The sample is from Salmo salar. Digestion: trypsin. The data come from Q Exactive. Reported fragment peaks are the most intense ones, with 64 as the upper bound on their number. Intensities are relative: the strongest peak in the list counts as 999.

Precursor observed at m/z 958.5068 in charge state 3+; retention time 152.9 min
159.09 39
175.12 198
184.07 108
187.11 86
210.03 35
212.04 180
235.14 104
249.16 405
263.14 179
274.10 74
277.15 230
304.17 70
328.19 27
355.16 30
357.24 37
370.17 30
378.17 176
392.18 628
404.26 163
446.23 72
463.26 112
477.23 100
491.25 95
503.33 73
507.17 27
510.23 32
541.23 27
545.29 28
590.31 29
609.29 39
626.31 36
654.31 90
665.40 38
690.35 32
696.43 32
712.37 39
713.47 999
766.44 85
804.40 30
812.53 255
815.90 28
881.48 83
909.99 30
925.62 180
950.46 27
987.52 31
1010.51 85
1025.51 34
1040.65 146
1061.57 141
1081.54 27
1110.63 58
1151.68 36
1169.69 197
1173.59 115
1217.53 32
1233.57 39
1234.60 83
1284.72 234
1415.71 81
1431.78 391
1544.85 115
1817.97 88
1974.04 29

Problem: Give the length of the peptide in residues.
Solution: 25 amino acid residues.

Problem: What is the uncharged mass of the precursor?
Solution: Using (m/z − 1.00728) × 3, the mass is 2872.499 Da.

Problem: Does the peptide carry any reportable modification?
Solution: Negative.

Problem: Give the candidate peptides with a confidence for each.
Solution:
1) YLDVYVFGVGSEIFDEDIVPLVTKR (99%)

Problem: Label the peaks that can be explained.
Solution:
- y1, 175.12
- internal-VY-CO, 235.14
- a2, 249.16
- internal-VY, 263.14
- internal-GSE, 274.10
- b2, 277.15
- internal-VFG, 304.17
- internal-LDV, 328.19
- y6 2+, 357.24
- internal-DVY, 378.17
- b3, 392.18
- y3, 404.26
- a4, 463.26
- internal-DVYV, 477.23
- b4, 491.25
- y4, 503.33
- internal-FDED, 507.17
- a5, 626.31
- b5, 654.31
- y6-NH3, 696.43
- y6, 713.47
- y7, 812.53
- y8, 925.62
- y9, 1040.65
- y10-H2O, 1151.68
- y10, 1169.69
- y11, 1284.72
- y12, 1431.78
- y13, 1544.85
- y16, 1817.97
- y18, 1974.04

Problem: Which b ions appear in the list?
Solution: b2, b3, b4 and b5.